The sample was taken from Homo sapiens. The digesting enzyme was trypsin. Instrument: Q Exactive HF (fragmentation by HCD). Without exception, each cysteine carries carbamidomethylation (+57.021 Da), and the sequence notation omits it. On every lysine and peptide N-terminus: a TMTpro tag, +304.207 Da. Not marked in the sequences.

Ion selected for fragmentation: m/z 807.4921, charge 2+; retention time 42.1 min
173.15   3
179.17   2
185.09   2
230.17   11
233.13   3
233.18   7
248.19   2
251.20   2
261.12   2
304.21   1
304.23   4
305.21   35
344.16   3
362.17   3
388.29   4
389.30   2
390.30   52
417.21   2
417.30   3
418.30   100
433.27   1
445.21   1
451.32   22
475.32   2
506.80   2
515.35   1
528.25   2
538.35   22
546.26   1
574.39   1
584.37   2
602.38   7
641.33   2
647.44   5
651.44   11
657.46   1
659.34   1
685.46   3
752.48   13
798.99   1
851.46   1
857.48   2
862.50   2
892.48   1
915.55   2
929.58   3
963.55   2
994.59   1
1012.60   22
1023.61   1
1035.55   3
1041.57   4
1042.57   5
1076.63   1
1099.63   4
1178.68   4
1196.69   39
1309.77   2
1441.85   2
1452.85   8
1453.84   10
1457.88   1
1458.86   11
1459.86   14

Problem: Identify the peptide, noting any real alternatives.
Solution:
1. IPSPYTLSK, probability 99%

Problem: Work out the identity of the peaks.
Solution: 185.09 internal PS, 233.13 internal PY-CO, 261.12 internal PY, 305.21 tag ion, 344.16 internal PYT-H2O, 362.17 internal PYT, 390.30 a1, 418.30 b1, 445.21 internal PSPY, 451.32 y1, 506.80 y6^2, 515.35 b2, 538.35 y2, 546.26 internal PSPYT, 574.39 a3, 584.37 b3-H2O, 602.38 b3, 651.44 y3, 659.34 internal PSPYTL, 752.48 y4, 862.50 b5, 915.55 y5, 963.55 b6, 994.59 y6-H2O, 1012.60 y6, 1076.63 b7, 1099.63 y7, 1178.68 y8-H2O, 1196.69 y8

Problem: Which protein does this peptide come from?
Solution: Calpain-7 (CAPN7, Q9Y6W3), residues 682 to 690.

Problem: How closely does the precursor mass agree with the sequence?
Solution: Error in ppm: +0.7 (calculated m/z 807.4915).

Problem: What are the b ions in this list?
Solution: b1, b2, b3, b5, b6 and b7.